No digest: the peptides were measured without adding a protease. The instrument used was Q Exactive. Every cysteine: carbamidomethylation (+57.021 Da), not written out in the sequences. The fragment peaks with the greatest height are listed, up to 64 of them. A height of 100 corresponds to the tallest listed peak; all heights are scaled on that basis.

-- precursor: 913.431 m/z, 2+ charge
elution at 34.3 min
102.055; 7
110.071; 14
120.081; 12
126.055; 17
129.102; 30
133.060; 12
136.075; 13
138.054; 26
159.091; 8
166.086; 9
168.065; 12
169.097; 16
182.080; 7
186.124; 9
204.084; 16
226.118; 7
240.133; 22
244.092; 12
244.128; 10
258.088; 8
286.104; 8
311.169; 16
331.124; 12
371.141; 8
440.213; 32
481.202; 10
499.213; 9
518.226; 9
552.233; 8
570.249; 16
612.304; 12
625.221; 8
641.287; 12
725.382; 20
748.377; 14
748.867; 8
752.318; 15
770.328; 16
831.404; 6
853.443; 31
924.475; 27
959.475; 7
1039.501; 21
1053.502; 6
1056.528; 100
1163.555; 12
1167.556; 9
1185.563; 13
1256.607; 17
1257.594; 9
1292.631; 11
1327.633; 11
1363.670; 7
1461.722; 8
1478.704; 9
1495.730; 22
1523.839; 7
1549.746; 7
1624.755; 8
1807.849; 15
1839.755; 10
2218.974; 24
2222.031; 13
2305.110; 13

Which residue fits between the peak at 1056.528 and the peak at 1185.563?
The distance between the peaks is 129.035, which fits the residue mass of glutamate (E), 129.043.

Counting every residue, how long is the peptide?
Number of residues: 19.

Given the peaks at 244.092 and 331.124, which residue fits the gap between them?
The difference is 87.032, which corresponds to serine (S), residue mass 87.032.

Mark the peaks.
102.055: immonium E
133.060: y1
226.118: internal-PGA
240.133: internal-PAA
244.092: b3
311.169: internal-PAAA
331.124: b4
440.213: internal-PAAAE
481.202: b6-H2O
499.213: b6
552.233: b7-H2O
570.249: b7
641.287: b8
748.377: y15++
752.318: b9-H2O
770.328: b9
959.475: y9
1039.501: y10-NH3
1056.528: y10
1167.556: y11-H2O
1185.563: y11
1256.607: y12
1327.633: y13
1478.704: y15-NH3
1495.730: y15

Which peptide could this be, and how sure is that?
GDASPAAAEPGAKEELQAN [almost certain]

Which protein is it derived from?
Myristoylated alanine-rich C-kinase substrate (Marcks, P26645), residues 43 to 61.

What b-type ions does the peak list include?
b3, b4, b6, b7, b8 and b9.